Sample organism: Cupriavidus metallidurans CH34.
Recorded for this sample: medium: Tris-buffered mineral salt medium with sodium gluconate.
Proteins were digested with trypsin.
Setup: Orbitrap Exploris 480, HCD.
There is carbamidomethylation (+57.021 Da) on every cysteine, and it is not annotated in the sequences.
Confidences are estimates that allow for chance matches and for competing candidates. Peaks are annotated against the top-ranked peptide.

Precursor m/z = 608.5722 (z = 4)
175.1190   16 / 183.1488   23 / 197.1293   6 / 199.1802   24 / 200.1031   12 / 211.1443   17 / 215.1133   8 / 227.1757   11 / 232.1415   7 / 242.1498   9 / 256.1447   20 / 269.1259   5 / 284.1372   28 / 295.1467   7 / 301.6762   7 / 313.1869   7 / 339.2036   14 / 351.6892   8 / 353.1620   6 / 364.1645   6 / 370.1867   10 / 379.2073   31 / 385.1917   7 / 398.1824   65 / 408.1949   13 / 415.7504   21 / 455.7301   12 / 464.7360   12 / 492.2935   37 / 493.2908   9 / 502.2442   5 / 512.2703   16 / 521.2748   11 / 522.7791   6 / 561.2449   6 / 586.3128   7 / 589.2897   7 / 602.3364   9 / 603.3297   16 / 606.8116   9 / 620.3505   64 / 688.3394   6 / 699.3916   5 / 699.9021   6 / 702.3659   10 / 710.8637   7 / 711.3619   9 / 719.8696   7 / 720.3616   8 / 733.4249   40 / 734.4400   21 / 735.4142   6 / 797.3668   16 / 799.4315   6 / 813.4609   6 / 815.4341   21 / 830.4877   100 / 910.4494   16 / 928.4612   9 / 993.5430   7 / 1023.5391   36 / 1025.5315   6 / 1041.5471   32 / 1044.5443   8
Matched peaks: 175.1190 -> y1 | 232.1415 -> y2 | 379.2073 -> y3 | 492.2935 -> y4 | 620.3505 -> y5 | 733.4249 -> y6 | 830.4877 -> y7 | 415.7504 -> y7++ | 993.5430 -> y8 | 364.1645 -> b3 | 408.1949 -> b8++ | 928.4612 -> b9 | 464.7360 -> b9++ | 1041.5471 -> b10 | 521.2748 -> b10++ | 719.8696 -> b13++ | 215.1133 -> y2-NH3 | 603.3297 -> y5-NH3 | 813.4609 -> y7-NH3 | 502.2442 -> b5-H2O | 797.3668 -> b8-H2O | 910.4494 -> b9-H2O | 455.7301 -> b9-H2O++ | 1023.5391 -> b10-H2O | 512.2703 -> b10-H2O++ | 710.8637 -> b13-H2O++ | 711.3619 -> b13-NH3++ | 183.1488 -> IP-CO internal | 199.1802 -> II-CO internal | 211.1443 -> IP internal | 227.1757 -> II internal | 242.1498 -> LQ internal | 256.1447 -> PW-CO internal | 284.1372 -> PW internal | 339.2036 -> PLQ internal | 398.1824 -> PWN internal | 561.2449 -> PWNY internal
Candidate sequences:
1. EPHGVTGHIIPWNYPLQIFGR 0.99
PTMs: none
Monoisotopic mass: 2430.2597 Da
Precursor error: +0.0 ppm
Explained intensity: 78%
Backbone bonds with an ion: 12 of 20
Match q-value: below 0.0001
Protein match: Gamma-Glu-gamma-aminobutyraldehyde dehydrogenase, NAD(P)H-dependent (puuC, Q1LQL3)
Residues: 137-157
Protein's organism: Cupriavidus metallidurans